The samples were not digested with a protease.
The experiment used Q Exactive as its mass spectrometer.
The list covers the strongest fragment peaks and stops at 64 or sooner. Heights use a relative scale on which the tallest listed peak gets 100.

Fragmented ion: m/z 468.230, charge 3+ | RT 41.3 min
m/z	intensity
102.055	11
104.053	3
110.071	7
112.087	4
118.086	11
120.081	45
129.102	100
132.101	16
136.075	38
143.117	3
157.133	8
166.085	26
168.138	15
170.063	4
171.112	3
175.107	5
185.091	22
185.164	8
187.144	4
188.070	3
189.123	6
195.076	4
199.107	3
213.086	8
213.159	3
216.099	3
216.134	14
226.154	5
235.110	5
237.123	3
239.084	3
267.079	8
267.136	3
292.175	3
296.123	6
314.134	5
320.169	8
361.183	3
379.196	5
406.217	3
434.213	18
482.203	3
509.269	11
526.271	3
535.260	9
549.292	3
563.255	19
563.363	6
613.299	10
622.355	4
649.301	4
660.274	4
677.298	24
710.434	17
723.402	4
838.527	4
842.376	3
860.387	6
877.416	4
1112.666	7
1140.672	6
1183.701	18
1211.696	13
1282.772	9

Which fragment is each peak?
102.055 (imm E), 112.087 (imm R-NH3), 132.101 (y1), 136.075 (imm Y), 235.110 (y2), 292.175 (a2), 320.169 (b2), 361.183 (int(SKY-H2O)), 379.196 (int(SKY)), 406.217 (a3), 434.213 (b3), 482.203 (int(SKYC)), 526.271 (y4), 535.260 (a4), 563.255 (b4), 613.299 (y5), 649.301 (a5), 660.274 (b5-NH3), 677.298 (b5), 860.387 (b7-NH3), 877.416 (b7)

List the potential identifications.
RYNENLSKYCI
Est. probability: 99%

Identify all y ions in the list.
y1, y2, y4 and y5.

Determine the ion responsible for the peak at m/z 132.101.
The m/z 132.101 peak is y1, meaning the last residue (I), charge 1+.

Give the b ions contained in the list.
b2, b3, b4, b5 and b7.